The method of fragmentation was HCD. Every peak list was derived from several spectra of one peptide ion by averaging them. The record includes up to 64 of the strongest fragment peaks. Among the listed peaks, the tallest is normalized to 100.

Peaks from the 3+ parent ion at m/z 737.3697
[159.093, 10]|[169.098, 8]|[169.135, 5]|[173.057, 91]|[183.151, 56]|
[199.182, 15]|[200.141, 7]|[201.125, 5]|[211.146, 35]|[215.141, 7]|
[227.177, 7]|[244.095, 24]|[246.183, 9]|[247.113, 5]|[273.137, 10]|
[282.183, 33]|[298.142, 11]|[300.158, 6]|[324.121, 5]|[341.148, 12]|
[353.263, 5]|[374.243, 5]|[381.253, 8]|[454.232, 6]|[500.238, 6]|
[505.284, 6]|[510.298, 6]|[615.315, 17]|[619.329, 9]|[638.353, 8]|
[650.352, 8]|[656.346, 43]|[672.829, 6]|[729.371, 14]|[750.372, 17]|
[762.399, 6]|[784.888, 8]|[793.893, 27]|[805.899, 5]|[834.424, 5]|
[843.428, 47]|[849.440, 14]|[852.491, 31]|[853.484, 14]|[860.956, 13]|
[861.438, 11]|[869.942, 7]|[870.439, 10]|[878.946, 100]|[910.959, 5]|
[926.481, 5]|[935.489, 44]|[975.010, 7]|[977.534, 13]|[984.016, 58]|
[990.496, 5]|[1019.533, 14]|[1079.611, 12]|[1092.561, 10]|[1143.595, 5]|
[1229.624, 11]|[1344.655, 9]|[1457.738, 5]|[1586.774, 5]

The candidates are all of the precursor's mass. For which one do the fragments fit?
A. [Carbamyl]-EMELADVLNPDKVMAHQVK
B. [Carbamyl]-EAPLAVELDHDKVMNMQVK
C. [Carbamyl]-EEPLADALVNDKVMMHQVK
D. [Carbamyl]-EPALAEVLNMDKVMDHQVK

B, sequence [Carbamyl]-EAPLAVELDHDKVMNMQVK. Looking at matched b and y ions, we get 4 for A, 25 for B, 7 for C and 13 for D.

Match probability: 0.99
What each peak is:
AP internal: 169.098
b1: 173.057
PL-CO internal: 183.151
PL internal: 211.146
b2: 244.095
y2: 246.183
APL internal: 282.183
AVE internal: 300.158
b3: 341.148
y3: 374.243
PLAV internal: 381.253
b4: 454.232
y4: 505.284
PLAVE internal: 510.298
y10^2+: 615.315
y5: 619.329
y17^3+: 656.346
y11^2+: 672.829
y12^2+: 729.371
y6: 750.372
y13-H2O^2+: 784.888
y13^2+: 793.893
y14-H2O^2+: 834.424
y14^2+: 843.428
y7: 849.440
y15-H2O^2+: 869.942
y15-NH3^2+: 870.439
y15^2+: 878.946
y16-H2O^2+: 926.481
y16^2+: 935.489
y17-H2O^2+: 975.010
y8: 977.534
y17^2+: 984.016
y18^2+: 1019.533
y9: 1092.561
y10: 1229.624
y11: 1344.655
y12: 1457.738
y13: 1586.774